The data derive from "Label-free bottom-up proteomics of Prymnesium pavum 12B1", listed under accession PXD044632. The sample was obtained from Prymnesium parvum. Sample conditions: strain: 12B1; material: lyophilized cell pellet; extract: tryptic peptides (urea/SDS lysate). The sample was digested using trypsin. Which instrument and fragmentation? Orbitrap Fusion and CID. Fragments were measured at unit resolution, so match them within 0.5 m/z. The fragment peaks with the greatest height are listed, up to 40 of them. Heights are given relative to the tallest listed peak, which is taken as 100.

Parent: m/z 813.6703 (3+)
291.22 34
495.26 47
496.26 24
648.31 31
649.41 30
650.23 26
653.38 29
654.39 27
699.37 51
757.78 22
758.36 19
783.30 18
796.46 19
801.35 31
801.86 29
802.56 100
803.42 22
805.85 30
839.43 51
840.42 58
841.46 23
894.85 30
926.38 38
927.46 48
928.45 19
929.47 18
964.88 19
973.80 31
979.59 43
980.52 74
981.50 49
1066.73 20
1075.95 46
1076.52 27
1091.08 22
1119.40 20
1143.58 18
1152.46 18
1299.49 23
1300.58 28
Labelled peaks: y3 +SGK (291.22), y7 (653.38), y9 +GE (839.43), y10 +S (926.38), b14++ (757.78), y5 or b5 (495.26)
Putative peptide: DGANHYSGSDFFSQSGESAGFSGK
Probability correct: 0.90
Lower-ranked matches: nothing close
Mods: none | Calculated mass: 2438.0047 Da | Precursor error: -6.4 ppm | Intensity explained: 17% | Cleavages seen: 4 of 23 | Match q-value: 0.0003 | Protein match: protein disulfide-isomerase (AB1Y20_018776, A0AB34JT38) | Residues: 280-303 | Order not shown by the fragments: D1-Q14, G16-E17, S18-F21, S22-K24